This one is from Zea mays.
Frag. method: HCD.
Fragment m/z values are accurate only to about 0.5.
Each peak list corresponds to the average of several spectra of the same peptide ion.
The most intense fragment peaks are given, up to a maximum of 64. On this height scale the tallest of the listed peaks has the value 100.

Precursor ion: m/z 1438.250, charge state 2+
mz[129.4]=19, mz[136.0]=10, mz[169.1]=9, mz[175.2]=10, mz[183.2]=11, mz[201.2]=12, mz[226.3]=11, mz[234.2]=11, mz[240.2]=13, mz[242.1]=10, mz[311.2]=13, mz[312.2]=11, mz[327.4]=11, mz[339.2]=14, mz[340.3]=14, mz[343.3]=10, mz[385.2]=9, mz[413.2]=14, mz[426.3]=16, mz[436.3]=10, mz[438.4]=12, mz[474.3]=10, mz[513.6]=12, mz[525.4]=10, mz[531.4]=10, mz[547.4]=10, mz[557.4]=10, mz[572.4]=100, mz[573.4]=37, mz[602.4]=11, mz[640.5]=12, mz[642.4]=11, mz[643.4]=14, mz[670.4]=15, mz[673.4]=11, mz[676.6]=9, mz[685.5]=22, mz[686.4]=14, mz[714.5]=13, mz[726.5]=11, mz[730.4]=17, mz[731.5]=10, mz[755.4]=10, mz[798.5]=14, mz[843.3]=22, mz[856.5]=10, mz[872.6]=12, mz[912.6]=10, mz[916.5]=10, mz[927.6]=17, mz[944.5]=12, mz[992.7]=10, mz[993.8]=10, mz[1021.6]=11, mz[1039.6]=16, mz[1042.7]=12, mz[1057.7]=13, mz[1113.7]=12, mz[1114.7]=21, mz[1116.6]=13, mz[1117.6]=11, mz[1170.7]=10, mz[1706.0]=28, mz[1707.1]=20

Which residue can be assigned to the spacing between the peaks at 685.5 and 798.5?
The separation is 113.0, consistent with leucine or isoleucine (L/I) at residue mass 113.1.

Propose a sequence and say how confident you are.
AESDAQQLTLIGTAYTVADELLPAAVSK
Match confidence: confident

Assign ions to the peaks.
183.2  b2-H2O+
201.2  b2+
234.2  y2+
385.2  b4-H2O+
474.3  b5+
572.4  y6+
573.4  y6+ isotope
602.4  b6+
685.5  y7+
730.4  b7+
731.5  b7+ isotope
798.5  y8+
843.3  b8+
916.5  a9+
927.6  y9+
944.5  b9+
1039.6  b10-H2O+
1042.7  y10+
1057.7  b10+
1113.7  y11+
1170.7  b11+
1706.0  y17+
1707.1  y17+ isotope

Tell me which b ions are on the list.
b2, b5, b6, b7, b8, b9, b10 and b11.